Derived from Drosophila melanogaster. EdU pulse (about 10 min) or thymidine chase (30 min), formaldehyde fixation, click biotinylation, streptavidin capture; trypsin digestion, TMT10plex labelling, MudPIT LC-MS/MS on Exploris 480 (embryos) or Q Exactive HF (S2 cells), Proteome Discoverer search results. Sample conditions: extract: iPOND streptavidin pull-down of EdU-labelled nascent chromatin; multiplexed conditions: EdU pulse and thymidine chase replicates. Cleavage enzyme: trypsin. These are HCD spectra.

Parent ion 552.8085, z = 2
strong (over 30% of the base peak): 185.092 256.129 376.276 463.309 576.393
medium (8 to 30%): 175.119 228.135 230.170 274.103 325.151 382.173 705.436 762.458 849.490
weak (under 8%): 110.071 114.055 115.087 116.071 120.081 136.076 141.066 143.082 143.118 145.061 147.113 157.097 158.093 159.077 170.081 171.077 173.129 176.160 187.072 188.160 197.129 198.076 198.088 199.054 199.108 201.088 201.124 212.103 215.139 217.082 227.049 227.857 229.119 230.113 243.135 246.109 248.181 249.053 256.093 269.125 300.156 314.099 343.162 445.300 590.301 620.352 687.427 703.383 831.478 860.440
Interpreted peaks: 376.28 = y1; 463.31 = y2; 576.39 = y3; 705.44 = y4; 762.46 = y5; 849.49 = y6; 114.06 = b1; 185.09 = b2; 256.13 = b3; 343.16 = b4; 445.30 = y2-H2O; 687.43 = y4-H2O; 831.48 = y6-H2O; 325.15 = b4-H2O; 382.17 = b5-H2O; 157.10 = a2; 228.14 = a3; 115.09 = int. AA-CO; 141.07 = int. AS-H2O; 143.08 = int. AA; 145.06 = int. SG; 159.08 = int. AS; 173.13 = int. LS-CO; 187.07 = int. GE; 201.12 = int. LS; 212.10 = int. AAS-H2O; 215.14 = int. EL-CO; 230.11 = int. AAS; 243.14 = int. EL; 256.09 = int. SGE-H2O; 274.10 = int. SGE; 300.16 = int. GEL; 230.17 = cleaved tag
Proposed peptide: (ac)-AAASGELSK(tmt)
Assignment confidence: 99%
PTMs: acetylation on the N-terminus and a TMT 6/10/11-plex tag on K9 | Calculated mass: 1103.6025 Da | Precursor mass error: -0.1 ppm | Explained intensity: 83% | Bond coverage: 8 of 8 | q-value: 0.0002 | Species: Drosophila melanogaster | Precursor neutral mass: 1103.602 Da